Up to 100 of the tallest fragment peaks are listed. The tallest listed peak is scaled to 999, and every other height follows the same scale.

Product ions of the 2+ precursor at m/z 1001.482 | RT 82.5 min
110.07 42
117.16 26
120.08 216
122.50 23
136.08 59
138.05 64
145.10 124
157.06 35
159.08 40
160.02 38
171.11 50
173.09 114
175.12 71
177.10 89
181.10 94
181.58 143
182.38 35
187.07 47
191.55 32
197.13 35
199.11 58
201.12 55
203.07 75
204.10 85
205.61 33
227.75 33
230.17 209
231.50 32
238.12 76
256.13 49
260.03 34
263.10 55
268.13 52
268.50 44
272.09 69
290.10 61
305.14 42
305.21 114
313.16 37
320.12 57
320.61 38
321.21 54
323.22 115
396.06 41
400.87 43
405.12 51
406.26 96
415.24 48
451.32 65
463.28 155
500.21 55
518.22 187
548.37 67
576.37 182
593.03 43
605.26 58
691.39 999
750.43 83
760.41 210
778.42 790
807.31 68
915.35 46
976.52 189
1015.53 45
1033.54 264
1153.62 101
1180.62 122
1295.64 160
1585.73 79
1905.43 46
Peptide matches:
1. [TMTpro]-TGLDSPTGFDSSDITAN (99%)
Mods: a TMTpro tag on the N-terminus
Molecular formula: C78[13C]7H133N19[15N]2O34
Monoisotopic mass: 2000.9499 Da
Cleavages seen: 11 of 16
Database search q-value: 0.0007
Protein match: Fibronectin (Fn1, P11276)
Neutral mass: 2000.949 Da
Cleavage: one end was not made by the enzyme
Order taken from the database: P6-T7, S11-I14, A16-N17
Labelled peaks: y2 204.10, y3 305.14, b1 406.26, b2 463.28, b3 576.37, b4 691.39, b5 778.42, b7 976.52, b8 1033.54, b9 1180.62, b10 1295.64, y2-NH3 187.07, b5-H2O 760.41, b8-H2O 1015.53, a3 548.37, a5 750.43, TA-CO internal 145.10, TG internal 159.08, GL internal 171.11, TA internal 173.09, PT-H2O internal 181.10, PT internal 199.11, DS internal 203.07, PTG-H2O internal 238.12, PTG internal 256.13, FD internal 263.10, DSS-H2O internal 272.09, DSS internal 290.10, GFD internal 320.12, DSSD internal 405.12, PTGFD internal 518.22, PTGFDS internal 605.26, Imm-F 120.08, whole tag 305.21

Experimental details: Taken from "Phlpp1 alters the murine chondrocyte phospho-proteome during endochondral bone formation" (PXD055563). Species of origin: Mus musculus. Conditions of this sample: material: chondrocytes; extract: total protein (unenriched); fraction: 03. The peptides come from proteins digested with trypsin. Spectra were acquired on Orbitrap Fusion Lumos.